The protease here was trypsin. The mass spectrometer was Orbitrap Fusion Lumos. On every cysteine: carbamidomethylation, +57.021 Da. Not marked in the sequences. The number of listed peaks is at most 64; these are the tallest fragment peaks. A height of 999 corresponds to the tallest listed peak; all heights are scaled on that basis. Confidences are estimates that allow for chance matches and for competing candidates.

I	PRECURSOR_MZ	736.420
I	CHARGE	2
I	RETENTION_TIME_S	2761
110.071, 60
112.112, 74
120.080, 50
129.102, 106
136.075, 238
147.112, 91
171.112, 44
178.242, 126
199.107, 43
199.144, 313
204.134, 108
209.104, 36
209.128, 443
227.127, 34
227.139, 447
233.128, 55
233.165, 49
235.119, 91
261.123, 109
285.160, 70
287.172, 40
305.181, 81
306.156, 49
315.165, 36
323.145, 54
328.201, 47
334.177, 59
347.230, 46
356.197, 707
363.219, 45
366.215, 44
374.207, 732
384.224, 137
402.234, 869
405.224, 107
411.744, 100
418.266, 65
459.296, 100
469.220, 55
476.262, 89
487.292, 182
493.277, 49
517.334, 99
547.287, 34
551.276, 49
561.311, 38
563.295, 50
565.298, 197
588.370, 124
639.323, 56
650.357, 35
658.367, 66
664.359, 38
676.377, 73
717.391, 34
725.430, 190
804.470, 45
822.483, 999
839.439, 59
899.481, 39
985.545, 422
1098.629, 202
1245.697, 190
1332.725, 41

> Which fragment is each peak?
mz,ion
147.112,y1
347.230,y3
418.266,y4
517.334,y5
588.370,y6
725.430,y7
363.219,y7²⁺
822.483,y8
411.744,y8²⁺
985.545,y9
493.277,y9²⁺
1098.629,y10
1245.697,y11
1332.725,y12
227.139,b2
374.207,b3
487.292,b4
650.357,b5
129.102,y1-H2O
804.470,y8-H2O
209.128,b2-H2O
356.197,b3-H2O
112.112,a1
199.144,a2
459.296,a4
171.112,int. AV
209.104,int. HA
233.128,int. YP-CO
235.119,int. PH
261.123,int. YP
306.156,int. PHA
405.224,int. PHAV
469.220,int. YPHA
476.262,int. PHAVA
563.295,int. PHAVAS
110.071,imm(H)
120.080,imm(F)
136.075,imm(Y)

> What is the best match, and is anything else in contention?
- [Delta:H(2)C(2)]-ISFIYPHAVASLK (highly likely, 90%)